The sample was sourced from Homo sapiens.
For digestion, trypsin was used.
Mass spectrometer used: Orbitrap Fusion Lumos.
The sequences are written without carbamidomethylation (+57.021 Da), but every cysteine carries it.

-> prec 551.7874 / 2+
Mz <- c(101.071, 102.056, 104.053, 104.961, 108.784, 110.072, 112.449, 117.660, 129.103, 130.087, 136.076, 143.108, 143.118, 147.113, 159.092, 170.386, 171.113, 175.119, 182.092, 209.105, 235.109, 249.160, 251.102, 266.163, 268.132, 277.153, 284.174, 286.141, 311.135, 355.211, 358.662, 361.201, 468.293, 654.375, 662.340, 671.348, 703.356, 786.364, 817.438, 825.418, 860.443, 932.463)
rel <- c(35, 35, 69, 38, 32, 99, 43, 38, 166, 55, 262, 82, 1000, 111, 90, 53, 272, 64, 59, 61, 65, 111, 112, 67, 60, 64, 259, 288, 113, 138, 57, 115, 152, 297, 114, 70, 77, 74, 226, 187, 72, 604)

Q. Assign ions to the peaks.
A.
- y1 +K, 147.113
- y2 +H, 284.174
- y3 +A, 355.211
- y4 +L, 468.293
- y5 +W, 654.375
- y6 +Y, 817.438
- y7 +D, 932.463
- b2 +GI, 171.113
- b3 +D, 286.141
- y1-H2O, 129.103
- y1-NH3, 130.087
- y2-H2O, 266.163
- b3-H2O, 268.132
- a2, 143.118
- AH internal, 209.105
- imm H, 110.072
- imm Y, 136.076
- imm W, 159.092

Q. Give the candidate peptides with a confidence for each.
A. {"GIDYWLAHK": 0.99}